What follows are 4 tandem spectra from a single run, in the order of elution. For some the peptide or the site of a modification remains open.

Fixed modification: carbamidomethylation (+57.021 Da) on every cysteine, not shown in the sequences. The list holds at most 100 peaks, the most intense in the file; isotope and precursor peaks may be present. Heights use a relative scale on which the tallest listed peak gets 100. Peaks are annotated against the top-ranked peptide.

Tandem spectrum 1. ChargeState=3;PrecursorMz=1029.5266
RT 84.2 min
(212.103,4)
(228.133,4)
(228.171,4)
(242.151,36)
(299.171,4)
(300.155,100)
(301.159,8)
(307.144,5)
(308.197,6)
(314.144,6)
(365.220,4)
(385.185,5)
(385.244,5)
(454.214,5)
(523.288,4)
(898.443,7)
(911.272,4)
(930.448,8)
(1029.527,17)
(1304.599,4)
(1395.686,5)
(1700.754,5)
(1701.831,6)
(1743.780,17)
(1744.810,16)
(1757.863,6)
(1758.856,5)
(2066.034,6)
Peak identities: 242.151 b2; 1029.527 precursor^3+; 1701.831 y15; 314.144 internal-NAGA; 308.197 internal-PPI; 2066.034 y19; 454.214 y3; 307.144 y2; 299.171 internal-INA; 523.288 b5-17; 365.220 internal-PPIG
Candidate: LQINAGAANPAPPIGPALGQHGVN[+0.9840]IMEFCK
Estimated confidence: long shot
Other possibilities: LQINAGAANPAPPIGPALGQHGVNIMEFCK via the M+1 peak [long shot]; LQINAGAAN[+0.9840]PAPPIGPALGQHGVNIMEFCK [long shot]; LQIN[+0.9840]AGAANPAPPIGPALGQHGVNIMEFCK [long shot]
Deamidation and a 13C precursor both add about 1 Da.

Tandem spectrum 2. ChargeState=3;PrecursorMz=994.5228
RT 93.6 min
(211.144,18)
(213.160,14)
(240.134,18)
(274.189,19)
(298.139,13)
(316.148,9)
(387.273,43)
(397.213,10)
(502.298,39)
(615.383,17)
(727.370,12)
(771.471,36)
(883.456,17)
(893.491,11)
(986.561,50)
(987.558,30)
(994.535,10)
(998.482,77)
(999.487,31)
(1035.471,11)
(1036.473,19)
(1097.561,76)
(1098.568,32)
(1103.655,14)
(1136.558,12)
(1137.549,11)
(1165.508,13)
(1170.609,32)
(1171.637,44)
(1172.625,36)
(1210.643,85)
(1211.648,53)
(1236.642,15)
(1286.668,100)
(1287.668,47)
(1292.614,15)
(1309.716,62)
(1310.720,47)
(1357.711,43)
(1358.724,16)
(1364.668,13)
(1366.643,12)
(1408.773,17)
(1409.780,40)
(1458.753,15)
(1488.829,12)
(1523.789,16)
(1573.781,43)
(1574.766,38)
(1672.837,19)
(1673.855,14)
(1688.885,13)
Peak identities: 1286.668 y12; 1210.643 b12; 998.482 b10; 1097.561 b11; 1309.716 b13; 1211.648 b12 M+1; 986.561 y9; 1287.668 y12 M+1; 1310.720 b13 M+1; 1171.637 y11; 1357.711 y13; 1573.781 y15; 387.273 y3; 502.298 y4; 771.471 y7; 1098.568 b11 M+1; 999.487 b10 M+1; 987.558 y9 M+1; 274.189 y2; 1672.837 y16; 615.383 y5; 883.456 b9; 1408.773 b14; 1523.789 b15; 1358.724 y13 M+1; 1458.753 y14; 213.160 internal-VL; 298.139 internal-VDT-18; 727.370 b7; 316.148 internal-VDT
Candidate: AEALRDAGVDVLVVDTAN[+0.9840]GQSQGVIDLVR
Estimated confidence: very likely
Other possibilities: AEALRDAGVDVLVVDTANGQ[+0.9840]SQGVIDLVR [long shot]
The site of the modification is ambiguous.
Error: +0.0 ppm
Intensity explained: 74%

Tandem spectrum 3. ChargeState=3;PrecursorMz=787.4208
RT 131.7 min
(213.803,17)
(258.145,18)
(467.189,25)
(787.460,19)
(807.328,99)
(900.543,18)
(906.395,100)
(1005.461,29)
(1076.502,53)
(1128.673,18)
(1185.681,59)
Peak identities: 906.395 b8; 807.328 b7; 1185.681 y11; 1076.502 b10; 1005.461 b9; 467.189 b4; 258.145 y2-18; 900.543 y8
Candidate: HDVDPNEVVAVGDLVEALVLQ[+0.9840]K
Estimated confidence: likely

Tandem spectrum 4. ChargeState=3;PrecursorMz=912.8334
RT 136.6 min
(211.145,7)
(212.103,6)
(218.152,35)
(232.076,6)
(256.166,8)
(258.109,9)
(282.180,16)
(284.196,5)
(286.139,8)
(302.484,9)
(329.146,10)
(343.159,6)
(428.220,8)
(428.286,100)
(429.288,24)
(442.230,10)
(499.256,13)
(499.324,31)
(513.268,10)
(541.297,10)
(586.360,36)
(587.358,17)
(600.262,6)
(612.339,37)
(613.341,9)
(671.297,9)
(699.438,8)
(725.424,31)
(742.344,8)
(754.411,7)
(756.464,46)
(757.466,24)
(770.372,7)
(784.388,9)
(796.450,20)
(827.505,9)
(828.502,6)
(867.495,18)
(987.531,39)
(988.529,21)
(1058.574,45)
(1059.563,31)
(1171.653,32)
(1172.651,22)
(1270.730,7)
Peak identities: 428.286 y4; 756.464 y8; 1058.574 y11; 987.531 y10; 612.339 b7; 586.360 y6; 218.152 y2; 1171.653 y12; 725.424 b8; 499.324 y5; 429.288 y4 M+1; 757.466 y8 M+1; 1172.651 y12 M+1; 988.529 y10 M+1; 796.450 b9; 867.495 b10; 587.358 y6 M+1; 282.180 internal-API; 442.230 b5; 329.146 internal-AAAD; 513.268 b6; 258.109 internal-AAD; 613.341 b7 M+1; 827.505 y9; 286.139 internal-DAV; 256.166 b3; 699.438 y7; 1270.730 y13; 211.145 internal-PI; 828.502 y9 M+1; 232.076 internal-AC; 284.196 internal-AVI
Candidate: LAAADAVIAAADGGIDAVIACAGISAPIAK
Estimated confidence: very likely
Error: +9.3 ppm
Intensity explained: 85%

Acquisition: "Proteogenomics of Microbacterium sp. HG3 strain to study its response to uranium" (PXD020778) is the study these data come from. Source species: Microbacterium sp. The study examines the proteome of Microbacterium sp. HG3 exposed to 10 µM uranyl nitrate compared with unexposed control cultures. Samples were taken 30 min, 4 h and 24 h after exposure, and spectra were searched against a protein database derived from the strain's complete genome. Peptides were generated by digestion with trypsin. Instrument of acquisition: Q Exactive HF.